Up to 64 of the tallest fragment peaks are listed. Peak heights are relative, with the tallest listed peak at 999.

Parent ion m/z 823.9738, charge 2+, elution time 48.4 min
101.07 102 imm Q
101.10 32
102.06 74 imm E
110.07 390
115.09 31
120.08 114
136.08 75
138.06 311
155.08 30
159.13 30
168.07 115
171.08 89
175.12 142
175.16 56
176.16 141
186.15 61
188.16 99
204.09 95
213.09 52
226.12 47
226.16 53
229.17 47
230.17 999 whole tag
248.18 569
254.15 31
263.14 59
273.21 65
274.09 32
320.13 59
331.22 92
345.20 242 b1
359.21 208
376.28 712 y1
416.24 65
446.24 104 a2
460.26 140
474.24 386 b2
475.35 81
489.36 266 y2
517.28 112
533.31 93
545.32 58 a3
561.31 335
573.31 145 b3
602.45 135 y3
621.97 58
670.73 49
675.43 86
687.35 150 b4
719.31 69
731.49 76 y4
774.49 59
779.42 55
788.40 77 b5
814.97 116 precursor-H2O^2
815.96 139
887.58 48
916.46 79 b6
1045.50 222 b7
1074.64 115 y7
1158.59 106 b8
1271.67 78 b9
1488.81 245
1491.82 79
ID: [+229.1629]-DEVNTQEIIK[+229.1629] (99%)
Mods: a TMT 6/10/11-plex tag on the N-terminus and a TMT 6/10/11-plex tag on K10
Elemental formula: C66[13C]8H125N15[15N]2O24
Theoretical neutral mass: 1645.9292 Da
Matched intensity: 47%
Bond coverage: 9 of 9
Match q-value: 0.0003
Protein: 5-formyltetrahydrofolate cyclo-ligase (MTHFS, I3K8B7)
Organism: Oreochromis niloticus
Observed mass: 1645.933 Da
Residues whose order the peaks leave open: none

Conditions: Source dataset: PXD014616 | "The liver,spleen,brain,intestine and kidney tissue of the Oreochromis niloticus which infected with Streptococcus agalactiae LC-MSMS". The sample under study is from Oreochromis niloticus niloticus. Conditions of this sample: fraction: 5. Proteolysis: trypsin. Acquisition details: instrument Q Exactive, fragmentation HCD.